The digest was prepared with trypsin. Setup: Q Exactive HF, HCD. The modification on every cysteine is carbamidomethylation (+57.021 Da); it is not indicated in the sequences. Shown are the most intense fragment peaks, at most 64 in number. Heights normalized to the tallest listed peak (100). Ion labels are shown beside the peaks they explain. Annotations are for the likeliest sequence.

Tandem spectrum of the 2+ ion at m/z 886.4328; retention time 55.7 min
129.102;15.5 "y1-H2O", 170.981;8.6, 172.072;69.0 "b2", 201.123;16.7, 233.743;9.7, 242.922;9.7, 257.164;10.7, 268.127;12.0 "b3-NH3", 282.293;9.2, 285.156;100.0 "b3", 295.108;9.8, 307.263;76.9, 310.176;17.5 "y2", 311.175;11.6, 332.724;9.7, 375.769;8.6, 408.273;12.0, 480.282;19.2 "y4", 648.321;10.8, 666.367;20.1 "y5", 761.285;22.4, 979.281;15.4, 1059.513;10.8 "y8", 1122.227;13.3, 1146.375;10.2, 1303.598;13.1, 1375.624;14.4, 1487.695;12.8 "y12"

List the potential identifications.
NGLLADETEYWGIYK [99%]

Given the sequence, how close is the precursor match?
Using the theoretical m/z of 886.4305, one obtains an error of +2.6 ppm.

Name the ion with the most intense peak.
m/z 285.156 represents b3, namely the first 3 residues (NGL), charge 1+.

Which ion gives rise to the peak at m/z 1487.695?
The ion y12 gives the peak at m/z 1487.695; it corresponds to the last 12 residues (LADETEYWGIYK), charge 1+.

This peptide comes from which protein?
Putative basic tail protein (A0A0K8R8L5), residues 50 to 64; the same sequence is also encoded elsewhere (other genes: 2).